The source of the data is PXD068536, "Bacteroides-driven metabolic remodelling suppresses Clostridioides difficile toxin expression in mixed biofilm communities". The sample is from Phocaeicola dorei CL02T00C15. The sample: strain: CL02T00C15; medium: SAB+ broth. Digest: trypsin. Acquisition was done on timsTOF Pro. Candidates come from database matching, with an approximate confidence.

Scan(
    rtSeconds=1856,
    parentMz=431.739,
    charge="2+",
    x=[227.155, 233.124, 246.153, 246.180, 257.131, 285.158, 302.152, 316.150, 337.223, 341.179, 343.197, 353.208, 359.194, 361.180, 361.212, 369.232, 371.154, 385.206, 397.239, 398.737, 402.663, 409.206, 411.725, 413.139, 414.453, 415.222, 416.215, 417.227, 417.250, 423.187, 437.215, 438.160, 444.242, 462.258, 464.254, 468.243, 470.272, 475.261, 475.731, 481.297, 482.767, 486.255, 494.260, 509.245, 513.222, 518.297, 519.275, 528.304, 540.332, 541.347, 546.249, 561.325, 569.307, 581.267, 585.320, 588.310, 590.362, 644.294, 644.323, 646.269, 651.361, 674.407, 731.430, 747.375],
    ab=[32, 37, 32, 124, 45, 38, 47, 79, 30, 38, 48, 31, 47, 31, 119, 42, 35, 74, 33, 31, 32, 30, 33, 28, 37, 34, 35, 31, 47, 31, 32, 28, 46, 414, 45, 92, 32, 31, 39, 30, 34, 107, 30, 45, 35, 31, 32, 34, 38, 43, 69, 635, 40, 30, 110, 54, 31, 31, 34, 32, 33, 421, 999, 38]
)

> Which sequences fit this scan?
MGIVTDVK - 99%

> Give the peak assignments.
[(731.430, "y7"), (561.325, "y5"), (674.407, "y6"), (462.258, "y4"), (246.180, "y2"), (361.212, "y3"), (316.150, "VTD internal"), (343.197, "y3-18"), (302.152, "b3"), (444.242, "y4-18"), (415.222, "VTDV internal")]

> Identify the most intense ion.
Ion: y7. m/z: 731.430. Corresponds to the last 7 residues (GIVTDVK), charge 1+.

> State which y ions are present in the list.
y2, y3, y4, y5, y6 and y7.